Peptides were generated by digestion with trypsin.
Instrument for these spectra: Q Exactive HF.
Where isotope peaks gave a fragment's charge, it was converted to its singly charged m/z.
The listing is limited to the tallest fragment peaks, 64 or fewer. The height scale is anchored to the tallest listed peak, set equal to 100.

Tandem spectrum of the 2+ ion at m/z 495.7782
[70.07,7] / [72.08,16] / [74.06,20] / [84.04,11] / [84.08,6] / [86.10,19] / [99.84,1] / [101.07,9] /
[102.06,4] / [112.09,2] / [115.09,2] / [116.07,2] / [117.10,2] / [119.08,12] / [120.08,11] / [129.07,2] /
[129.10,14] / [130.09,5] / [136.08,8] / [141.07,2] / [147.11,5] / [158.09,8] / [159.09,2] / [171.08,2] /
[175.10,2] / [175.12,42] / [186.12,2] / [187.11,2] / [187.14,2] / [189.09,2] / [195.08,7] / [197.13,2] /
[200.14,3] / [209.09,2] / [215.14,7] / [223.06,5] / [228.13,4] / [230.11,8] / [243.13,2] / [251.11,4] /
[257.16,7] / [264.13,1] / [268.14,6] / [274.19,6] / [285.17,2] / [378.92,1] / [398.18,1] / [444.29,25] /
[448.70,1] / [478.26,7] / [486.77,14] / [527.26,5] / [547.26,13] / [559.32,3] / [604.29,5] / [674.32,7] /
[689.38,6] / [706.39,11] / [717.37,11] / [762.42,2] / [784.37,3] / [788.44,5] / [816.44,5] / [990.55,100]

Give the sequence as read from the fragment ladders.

Precursor m/z 495.7782, charge 2+, neutral mass 989.542 Da.

y ladder from the C-terminus, baseline water + proton = 19.018:
y1 175.12: +156.10 = R
y2 274.19: +99.07 = V
y4 444.29: +170.10 = a mass that would fit A + V, or G + L/I
y5 559.32: +115.03 = D
y6 706.39: +147.07 = F
Whole peptide (MH+) minus the last y ion: 284.16 = a mass that would fit Q + R

Stepping through the b ions from the N-terminus, beginning from a proton (1.007):
b2 285.17: +284.16 = a mass that would fit Q + R
b4 547.26: +262.09 = a mass that would fit D + F, or M + M
b5 604.29: +57.03 = G
b6 717.37: +113.08 = L/I
b7 816.44: +99.07 = V
Gap between the last b ion and the whole peptide (MH+, less water): 156.10 = R

Putting the steps together: [gap 284.16]FDGLVR. This is not a full sequence. L = Leu or Ile.

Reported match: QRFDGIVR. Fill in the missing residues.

284.16 Da is QR, whose residues add up to 284.160.
Whole peptide: calculated 989.541 Da, measured 989.542.

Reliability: high, 99%
Fragment ions: immonium V at 72.08, immonium Q-NH3 at 84.04, immonium L/I at 86.10, a1 at 101.07, immonium R-NH3 at 112.09, immonium F at 120.08, y1-NH3 at 158.09, y1 at 175.12, y2-NH3 at 257.16, b2-NH3 at 268.14, y2 at 274.19, b2 at 285.17, y4 at 444.29, prec-H2O^2 at 486.77, b4 at 547.26, y5 at 559.32, b5 at 604.29, a6 at 689.38, y6 at 706.39, b6 at 717.37, b7 at 816.44, prec at 990.55